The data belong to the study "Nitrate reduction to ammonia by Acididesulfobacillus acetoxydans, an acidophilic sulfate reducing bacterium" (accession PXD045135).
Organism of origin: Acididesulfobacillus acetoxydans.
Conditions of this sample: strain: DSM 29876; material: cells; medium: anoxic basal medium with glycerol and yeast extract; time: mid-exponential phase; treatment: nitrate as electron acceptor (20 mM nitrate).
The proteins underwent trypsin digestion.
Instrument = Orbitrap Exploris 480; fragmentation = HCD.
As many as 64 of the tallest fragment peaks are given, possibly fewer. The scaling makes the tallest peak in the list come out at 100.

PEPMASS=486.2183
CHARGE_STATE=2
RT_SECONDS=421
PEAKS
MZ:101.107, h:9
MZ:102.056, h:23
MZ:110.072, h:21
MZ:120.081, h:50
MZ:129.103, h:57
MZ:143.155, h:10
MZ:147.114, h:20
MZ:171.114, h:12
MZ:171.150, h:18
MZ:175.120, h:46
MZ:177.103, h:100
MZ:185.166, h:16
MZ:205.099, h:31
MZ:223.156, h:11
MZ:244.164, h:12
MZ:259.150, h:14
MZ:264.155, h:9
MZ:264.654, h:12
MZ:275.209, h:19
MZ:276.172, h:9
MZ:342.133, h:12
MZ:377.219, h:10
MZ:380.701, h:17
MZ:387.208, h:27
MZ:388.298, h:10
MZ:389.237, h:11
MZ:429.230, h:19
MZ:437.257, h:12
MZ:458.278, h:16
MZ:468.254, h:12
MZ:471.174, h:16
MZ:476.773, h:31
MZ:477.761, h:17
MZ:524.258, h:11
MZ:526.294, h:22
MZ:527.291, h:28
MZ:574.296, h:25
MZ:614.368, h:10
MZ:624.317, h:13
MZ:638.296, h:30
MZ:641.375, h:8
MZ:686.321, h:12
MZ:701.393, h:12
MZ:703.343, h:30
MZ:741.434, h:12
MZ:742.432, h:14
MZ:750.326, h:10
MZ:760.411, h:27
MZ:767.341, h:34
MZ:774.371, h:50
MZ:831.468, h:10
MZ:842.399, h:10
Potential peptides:
* GFENM(+15.99)TTR, probability 0.99
PTMs: oxidation on M5; Molecular formula: C39H62N12O15S; Monoisotopic mass: 970.4178 Da; Precursor mass error: +4.3 ppm; Backbone bonds with an ion: 6 of 7; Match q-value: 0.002; From protein: Small, acid-soluble spore proteins, alpha/beta type (DEACI_2341, A0A8S0WP44); Protein's organism: Acididesulfobacillus acetoxydans
Labelled peaks: 175.120 [y(1)], 276.172 [y(2)], 377.219 [y(3)], 524.258 [y(4)], 638.296 [y(5)], 767.341 [y(6)], 205.099 [b(2)], 574.296 [y(5)-CH4SO], 703.343 [y(6)-CH4SO], 177.103 [a(2)], 102.056 [imm(E)], 120.081 [imm(F)]